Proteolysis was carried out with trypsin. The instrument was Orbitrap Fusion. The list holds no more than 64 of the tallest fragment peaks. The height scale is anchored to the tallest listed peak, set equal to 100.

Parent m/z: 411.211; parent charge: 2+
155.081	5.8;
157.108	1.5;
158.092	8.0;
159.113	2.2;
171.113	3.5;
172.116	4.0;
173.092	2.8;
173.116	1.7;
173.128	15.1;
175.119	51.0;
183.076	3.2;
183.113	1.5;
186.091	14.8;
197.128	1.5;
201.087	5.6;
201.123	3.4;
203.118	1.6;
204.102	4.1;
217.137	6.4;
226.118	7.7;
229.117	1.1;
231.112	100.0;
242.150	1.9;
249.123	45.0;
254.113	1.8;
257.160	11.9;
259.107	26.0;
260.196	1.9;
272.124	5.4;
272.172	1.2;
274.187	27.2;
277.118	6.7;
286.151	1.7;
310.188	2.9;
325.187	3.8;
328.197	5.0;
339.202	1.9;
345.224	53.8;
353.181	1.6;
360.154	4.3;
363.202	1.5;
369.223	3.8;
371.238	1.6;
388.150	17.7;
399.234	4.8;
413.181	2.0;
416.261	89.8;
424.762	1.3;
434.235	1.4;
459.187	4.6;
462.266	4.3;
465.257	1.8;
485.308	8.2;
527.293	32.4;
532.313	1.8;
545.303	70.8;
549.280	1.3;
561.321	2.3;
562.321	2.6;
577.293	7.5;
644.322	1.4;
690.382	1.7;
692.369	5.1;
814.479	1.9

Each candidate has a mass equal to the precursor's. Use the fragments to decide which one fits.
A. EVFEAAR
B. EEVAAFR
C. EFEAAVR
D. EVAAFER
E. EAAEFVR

EFEAAVR, candidate C.

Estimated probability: 0.99
Fragment ions:
m/z 175.12: y(1)
m/z 274.19: y(2)
m/z 345.22: y(3)
m/z 416.26: y(4)
m/z 545.30: y(5)
m/z 692.37: y(6)
m/z 277.12: b(2)
m/z 157.11: y(1)-H2O
m/z 158.09: y(1)-NH3
m/z 257.16: y(2)-NH3
m/z 328.20: y(3)-NH3
m/z 399.23: y(4)-NH3
m/z 527.29: y(5)-H2O
m/z 259.11: b(2)-H2O
m/z 388.15: b(3)-H2O
m/z 459.19: b(4)-H2O
m/z 249.12: a(2)
m/z 171.11: int. AV
m/z 173.09: int. EA-CO
m/z 183.08: int. EA-H2O
m/z 201.09: int. EA
m/z 242.15: int. AAV
m/z 254.11: int. EAA-H2O
m/z 272.12: int. EAA